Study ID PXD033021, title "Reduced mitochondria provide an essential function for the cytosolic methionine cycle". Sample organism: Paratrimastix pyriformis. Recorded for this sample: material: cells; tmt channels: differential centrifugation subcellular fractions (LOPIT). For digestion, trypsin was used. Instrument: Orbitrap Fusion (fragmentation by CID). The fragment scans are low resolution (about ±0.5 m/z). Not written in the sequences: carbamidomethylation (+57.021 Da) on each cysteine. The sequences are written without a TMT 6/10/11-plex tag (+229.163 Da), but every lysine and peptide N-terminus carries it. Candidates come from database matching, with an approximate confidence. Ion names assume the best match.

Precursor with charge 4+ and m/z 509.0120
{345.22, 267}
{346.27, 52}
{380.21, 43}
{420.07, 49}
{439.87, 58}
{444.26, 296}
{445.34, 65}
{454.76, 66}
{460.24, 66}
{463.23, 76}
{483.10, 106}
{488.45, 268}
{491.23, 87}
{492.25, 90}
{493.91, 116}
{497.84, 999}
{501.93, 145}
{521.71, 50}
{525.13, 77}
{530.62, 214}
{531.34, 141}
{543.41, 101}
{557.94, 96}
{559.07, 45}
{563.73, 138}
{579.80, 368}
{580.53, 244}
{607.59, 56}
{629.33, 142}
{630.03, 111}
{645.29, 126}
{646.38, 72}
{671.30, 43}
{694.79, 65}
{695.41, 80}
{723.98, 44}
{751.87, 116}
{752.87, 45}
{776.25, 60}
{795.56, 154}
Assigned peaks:
y3 345.22
y4 444.26
y4 iso1 445.34
b2 460.24
b3 531.34
y5 543.41
y10²⁺ 579.80
y11²⁺ 629.33
b4 645.29
y12²⁺ 694.79
y13²⁺ 751.87
b5 776.25
b12²⁺ 795.56
Proposed peptides:
#1 ETANMVSFLTEVVGIR + a calcium ion in place of two protons (+37.947 Da) (site open) - 0.90
Taxon: Paratrimastix pyriformis
Measured neutral mass: 2032.019 Da